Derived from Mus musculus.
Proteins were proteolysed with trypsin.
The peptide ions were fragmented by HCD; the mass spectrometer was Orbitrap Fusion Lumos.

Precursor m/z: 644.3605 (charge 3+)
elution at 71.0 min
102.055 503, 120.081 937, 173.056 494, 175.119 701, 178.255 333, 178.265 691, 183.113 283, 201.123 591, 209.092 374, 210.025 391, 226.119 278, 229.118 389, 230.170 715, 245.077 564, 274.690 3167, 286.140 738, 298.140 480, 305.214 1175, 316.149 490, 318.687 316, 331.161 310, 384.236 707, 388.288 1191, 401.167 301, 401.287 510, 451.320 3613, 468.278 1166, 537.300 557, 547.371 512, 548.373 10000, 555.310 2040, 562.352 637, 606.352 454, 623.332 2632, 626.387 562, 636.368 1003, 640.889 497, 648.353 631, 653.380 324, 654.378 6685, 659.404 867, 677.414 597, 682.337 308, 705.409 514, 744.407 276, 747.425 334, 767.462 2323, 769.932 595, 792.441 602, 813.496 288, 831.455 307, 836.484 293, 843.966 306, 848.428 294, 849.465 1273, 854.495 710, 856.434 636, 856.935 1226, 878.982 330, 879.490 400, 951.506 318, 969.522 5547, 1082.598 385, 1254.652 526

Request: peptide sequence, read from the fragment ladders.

The 3+ precursor at m/z 644.3605 corresponds to a neutral mass of 1930.060 Da.

Reading from the C-terminal end, the y series starts at water plus a proton (19.018):
y1 451.320: +432.302 = K(+304.21)
y2 548.373: +97.053 = P
y3 677.414: +129.041 = E
y4 792.441: +115.027 = D
y5 849.465: +57.024 = G
Gap between the last y ion and the whole peptide (MH+): 1081.60 = a gap (residues unknown)

b-ion series, N-terminus onward, starting at 1.007 (a proton):
b1 468.278: +467.271 = Y with the terminal +304.21
b2 555.310: +87.032 = S
b3 654.378: +99.068 = V
b4 767.462: +113.084 = L/I
b5 854.495: +87.033 = S
b6 969.522: +115.027 = D
b7 1082.598: +113.076 = L/I
b9 1254.652: +172.054 = a gap consistent with D + G
Difference between MH+ less water and the last b ion: 658.40 = a gap (residues unknown)

Sequence matched: [+304.2071]-YSVLSDLGDEPK[+304.2071] (theoretical mass 1930.054 Da). The masses do not tell L from I, so that choice is not read from the ladders.

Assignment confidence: 0.99
Peaks accounted for:
- 102.06: immonium E
- 173.06: internal GD
- 183.11: internal LS-H2O
- 201.12: internal LS
- 229.12: internal DL
- 245.08: internal DE
- 274.69: y(2) 2+
- 286.14: internal DLG
- 298.14: internal LSD-H2O
- 305.21: whole tag
- 316.15: internal LSD
- 401.17: internal DLGD
- 451.32: y(1)
- 468.28: b(1)
- 537.30: b(2)-H2O
- 548.37: y(2)
- 555.31: b(2)
- 626.39: a(3)
- 636.37: b(3)-H2O
- 654.38: b(3)
- 659.40: y(3)-H2O
- 677.41: y(3)
- 767.46: b(4)
- 792.44: y(4)
- 831.46: y(5)-H2O
- 836.48: b(5)-H2O
- 849.47: y(5)
- 854.50: b(5)
- 951.51: b(6)-H2O
- 969.52: b(6)
- 1082.60: b(7)
- 1254.65: b(9)